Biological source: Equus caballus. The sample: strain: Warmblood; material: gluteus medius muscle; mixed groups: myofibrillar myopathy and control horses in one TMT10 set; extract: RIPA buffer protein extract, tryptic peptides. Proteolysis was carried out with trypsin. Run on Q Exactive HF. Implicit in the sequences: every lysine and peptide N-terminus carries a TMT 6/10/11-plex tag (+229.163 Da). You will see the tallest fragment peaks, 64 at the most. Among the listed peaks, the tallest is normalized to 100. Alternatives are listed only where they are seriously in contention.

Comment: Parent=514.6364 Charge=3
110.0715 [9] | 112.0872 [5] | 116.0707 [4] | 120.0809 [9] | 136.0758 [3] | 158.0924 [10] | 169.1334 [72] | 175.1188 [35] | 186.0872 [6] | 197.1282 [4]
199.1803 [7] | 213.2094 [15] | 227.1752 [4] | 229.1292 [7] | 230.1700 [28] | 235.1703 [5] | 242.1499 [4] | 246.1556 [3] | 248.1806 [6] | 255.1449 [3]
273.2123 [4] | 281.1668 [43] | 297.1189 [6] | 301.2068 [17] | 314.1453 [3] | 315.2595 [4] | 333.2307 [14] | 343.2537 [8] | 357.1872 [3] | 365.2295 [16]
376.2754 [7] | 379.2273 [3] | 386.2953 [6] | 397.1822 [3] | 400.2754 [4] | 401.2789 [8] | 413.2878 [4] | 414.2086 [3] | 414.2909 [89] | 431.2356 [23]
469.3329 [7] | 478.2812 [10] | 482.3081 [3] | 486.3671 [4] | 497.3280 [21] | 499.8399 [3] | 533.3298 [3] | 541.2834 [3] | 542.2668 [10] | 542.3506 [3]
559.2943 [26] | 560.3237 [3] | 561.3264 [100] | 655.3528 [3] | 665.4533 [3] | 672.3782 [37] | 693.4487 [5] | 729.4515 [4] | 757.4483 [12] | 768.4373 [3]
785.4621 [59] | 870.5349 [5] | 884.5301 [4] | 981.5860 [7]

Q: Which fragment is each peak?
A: immonium R-NH3 at 112.0872 | y1-NH3 at 158.0924 | int PV-CO at 169.1334 | y1 at 175.1188 | int QG at 186.0872 | int PV at 197.1282 | int LL-CO at 199.1803 | int LL at 227.1752 | y2-NH3 at 229.1292 | cleaved tag at 230.1700 | int LQ at 242.1499 | y2 at 246.1556 | a1 at 273.2123 | b1 at 301.2068 | int QGQ at 314.1453 | y3-NH3 at 357.1872 | a2 at 386.2953 | y4-NH3 at 414.2086 | b2 at 414.2909 | y4 at 431.2356 | b3-CH4SO at 497.3280 | a3 at 533.3298 | y5-NH3 at 542.2668 | y5 at 559.2943 | b3 at 561.3264 | y6-NH3 at 655.3528 | y6 at 672.3782 | b5-CH4SO at 693.4487 | a5 at 729.4515 | b5 at 757.4483 | y7-NH3 at 768.4373 | y7 at 785.4621 | b6 at 870.5349 | y8 at 884.5301 | y9 at 981.5860

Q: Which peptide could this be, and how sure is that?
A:
1) ALM[Oxidation]PVLLQGQAR	very strong, 99%

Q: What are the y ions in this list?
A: y1, y2, y4, y5, y6, y7, y8 and y9.

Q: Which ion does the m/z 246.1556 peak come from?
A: m/z 246.1556 is assigned as y2, that is, the last 2 residues (AR), charge 1+.

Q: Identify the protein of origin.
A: Phosphatidylserine lipase ABHD16A (ABHD16A, A0A9L0RAZ9), residues 232 to 243.